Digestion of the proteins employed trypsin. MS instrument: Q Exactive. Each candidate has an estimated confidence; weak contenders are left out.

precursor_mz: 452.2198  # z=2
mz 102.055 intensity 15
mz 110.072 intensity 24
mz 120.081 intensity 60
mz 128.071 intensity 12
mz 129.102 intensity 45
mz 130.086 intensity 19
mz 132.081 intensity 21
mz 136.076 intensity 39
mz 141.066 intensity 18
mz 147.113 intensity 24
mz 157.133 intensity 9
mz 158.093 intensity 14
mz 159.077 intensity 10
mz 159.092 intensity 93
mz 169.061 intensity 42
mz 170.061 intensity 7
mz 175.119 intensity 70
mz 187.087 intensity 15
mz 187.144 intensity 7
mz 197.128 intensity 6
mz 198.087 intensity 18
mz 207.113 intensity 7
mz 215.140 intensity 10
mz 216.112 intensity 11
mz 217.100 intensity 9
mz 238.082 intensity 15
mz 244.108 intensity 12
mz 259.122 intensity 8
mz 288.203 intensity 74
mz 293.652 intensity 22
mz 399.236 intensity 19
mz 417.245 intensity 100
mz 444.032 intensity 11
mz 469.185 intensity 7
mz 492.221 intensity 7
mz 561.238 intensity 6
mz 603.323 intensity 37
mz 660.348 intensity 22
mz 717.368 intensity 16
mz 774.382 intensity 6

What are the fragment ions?
m/z 175.119: y(1) +R
m/z 288.203: y(2) +L
m/z 417.245: y(3) +E
m/z 603.323: y(4) +W
m/z 660.348: y(5) +G
m/z 717.368: y(6) +G
m/z 774.382: y(7) +G
m/z 158.093: y(1)-NH3
m/z 399.236: y(3)-H2O
m/z 293.652: y(4)-NH3++
m/z 169.061: b(2)-H2O
m/z 469.185: b(5)-H2O
m/z 102.055: a(1)
m/z 159.077: a(2)
m/z 216.112: internal GW-CO
m/z 244.108: internal GW
m/z 159.092: imm. W

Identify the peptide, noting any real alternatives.
EGGGWELR
Confidence: 0.99
Not ruled out: none found

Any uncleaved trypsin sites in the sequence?
Zero missed sites.